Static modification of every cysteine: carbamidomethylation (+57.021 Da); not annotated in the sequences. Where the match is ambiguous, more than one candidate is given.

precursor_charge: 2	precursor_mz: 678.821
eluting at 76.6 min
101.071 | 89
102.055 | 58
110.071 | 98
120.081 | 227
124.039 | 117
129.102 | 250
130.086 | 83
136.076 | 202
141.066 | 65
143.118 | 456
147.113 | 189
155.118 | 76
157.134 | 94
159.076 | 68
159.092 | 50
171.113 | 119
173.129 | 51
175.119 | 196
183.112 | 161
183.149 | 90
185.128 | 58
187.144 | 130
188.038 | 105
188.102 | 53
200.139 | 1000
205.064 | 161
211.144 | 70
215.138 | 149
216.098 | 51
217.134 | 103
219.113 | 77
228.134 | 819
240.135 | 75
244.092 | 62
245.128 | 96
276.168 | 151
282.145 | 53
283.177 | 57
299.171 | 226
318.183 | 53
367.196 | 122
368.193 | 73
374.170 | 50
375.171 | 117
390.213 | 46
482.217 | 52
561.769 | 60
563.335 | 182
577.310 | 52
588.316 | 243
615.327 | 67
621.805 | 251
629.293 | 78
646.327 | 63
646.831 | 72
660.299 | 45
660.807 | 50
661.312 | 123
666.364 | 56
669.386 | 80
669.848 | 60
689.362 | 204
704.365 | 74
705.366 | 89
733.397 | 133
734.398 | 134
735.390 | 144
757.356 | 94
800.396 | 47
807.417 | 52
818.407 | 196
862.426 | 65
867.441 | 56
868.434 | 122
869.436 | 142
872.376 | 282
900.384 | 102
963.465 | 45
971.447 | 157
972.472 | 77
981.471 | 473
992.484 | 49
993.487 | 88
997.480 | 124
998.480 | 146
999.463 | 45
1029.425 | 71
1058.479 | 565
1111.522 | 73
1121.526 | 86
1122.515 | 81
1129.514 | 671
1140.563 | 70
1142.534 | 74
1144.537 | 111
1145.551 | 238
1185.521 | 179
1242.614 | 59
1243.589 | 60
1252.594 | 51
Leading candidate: NLASVDQFDGYK, probability 99%
Calculated monoisotopic mass: 1355.6357 Da | Organism: Rhizobium johnstonii
Labelled peaks: 147.113 is y1; 367.196 is y3; 629.293 is y5; 757.356 is y6; 872.376 is y7; 971.447 is y8; 1058.479 is y9; 1129.514 is y10; 621.805 is y11++; 228.134 is b2; 299.171 is b3; 129.102 is y1-H2O; 130.086 is y1-NH3; 282.145 is b3-NH3; 368.193 is b4-H2O; 200.139 is a2; 101.071 is immonium Q; 120.081 is immonium F; 136.076 is immonium Y

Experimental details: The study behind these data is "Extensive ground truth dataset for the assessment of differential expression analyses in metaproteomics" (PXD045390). Protease: trypsin. Measured on Orbitrap Exploris 480 (HCD).